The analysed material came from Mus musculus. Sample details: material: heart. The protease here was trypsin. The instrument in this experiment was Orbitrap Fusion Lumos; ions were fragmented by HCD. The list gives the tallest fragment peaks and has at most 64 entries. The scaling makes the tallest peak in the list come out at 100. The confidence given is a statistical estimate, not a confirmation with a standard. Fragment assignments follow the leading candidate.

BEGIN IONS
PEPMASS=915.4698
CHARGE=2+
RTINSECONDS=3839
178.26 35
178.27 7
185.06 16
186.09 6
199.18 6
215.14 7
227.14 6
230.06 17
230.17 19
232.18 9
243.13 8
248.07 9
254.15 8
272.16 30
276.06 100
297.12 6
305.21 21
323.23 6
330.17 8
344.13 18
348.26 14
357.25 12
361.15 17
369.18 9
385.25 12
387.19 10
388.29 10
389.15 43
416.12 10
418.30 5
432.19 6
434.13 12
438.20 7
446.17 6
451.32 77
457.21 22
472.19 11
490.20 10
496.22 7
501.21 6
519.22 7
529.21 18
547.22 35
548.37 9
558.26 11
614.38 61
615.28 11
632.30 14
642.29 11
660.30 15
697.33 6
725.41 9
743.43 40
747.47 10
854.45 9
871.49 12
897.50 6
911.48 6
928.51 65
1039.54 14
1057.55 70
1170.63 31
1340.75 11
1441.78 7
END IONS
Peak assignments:
451.32  y1 +K(tmtpro)
614.38  y2 +Y
743.43  y3 +E
871.49  y4 +Q
928.51  y5 +G
1057.55  y6 +E
1170.63  y7 +I
1340.75  y9 +GL
1441.78  y10 +T
276.06  b2 +C(cam)D
389.15  b3 +I
490.20  b4 +T
547.22  b5 +G
660.30  b6 +L
725.41  y3-H2O
854.45  y4-NH3
911.48  y5-NH3
1039.54  y6-H2O
472.19  b4-H2O
529.21  b5-H2O
642.29  b6-H2O
248.07  a2
361.15  a3
519.22  a5
632.30  a6
186.09  int(GQ)
215.14  int(IT)
243.13  int(IE)
254.15  int(ITG-H2O)
272.16  int(ITG)
330.17  int(DIT)
385.25  int(ITGL)
387.19  int(DITG)
305.21  intact tag
Rank 1: C(cam)DITGLIEGQEYK(tmtpro) 99%
Theoretical neutral mass: 1828.9202 Da
Intensity explained: 72%
Protein: Titin (Ttn, A2ASS6)
Neutral mass: 1828.925 Da